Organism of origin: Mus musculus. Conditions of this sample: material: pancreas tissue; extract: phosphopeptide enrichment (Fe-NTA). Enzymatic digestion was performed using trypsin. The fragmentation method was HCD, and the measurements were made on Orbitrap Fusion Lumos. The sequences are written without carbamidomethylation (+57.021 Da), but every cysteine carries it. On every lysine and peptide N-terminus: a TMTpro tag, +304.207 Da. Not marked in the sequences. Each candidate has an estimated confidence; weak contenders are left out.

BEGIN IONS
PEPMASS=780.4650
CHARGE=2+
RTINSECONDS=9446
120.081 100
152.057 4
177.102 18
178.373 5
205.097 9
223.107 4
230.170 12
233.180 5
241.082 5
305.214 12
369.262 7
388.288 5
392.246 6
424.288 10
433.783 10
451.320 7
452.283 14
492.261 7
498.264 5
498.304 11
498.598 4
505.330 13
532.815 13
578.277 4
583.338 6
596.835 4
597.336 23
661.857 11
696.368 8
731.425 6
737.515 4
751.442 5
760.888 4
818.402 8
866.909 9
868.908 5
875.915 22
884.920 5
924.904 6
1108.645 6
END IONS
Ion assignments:
mz,ion
120.08,imm. F
305.21,cleaved tag
424.29,a1
451.32,y1
452.28,b1
751.44,y4
1108.65,y7
Top hit: FPLFGGWK, probable, 90%
PTMs: only the fixed ones
Elemental formula: C66[13C]14H116N12[15N]4O15
Calculated monoisotopic mass: 1558.9157 Da
Error: -0.2 ppm
Bonds covered: 3 of 7
Measured neutral mass: 1558.915 Da
Order not fixed by the main ion series: P2-F4, G5-W7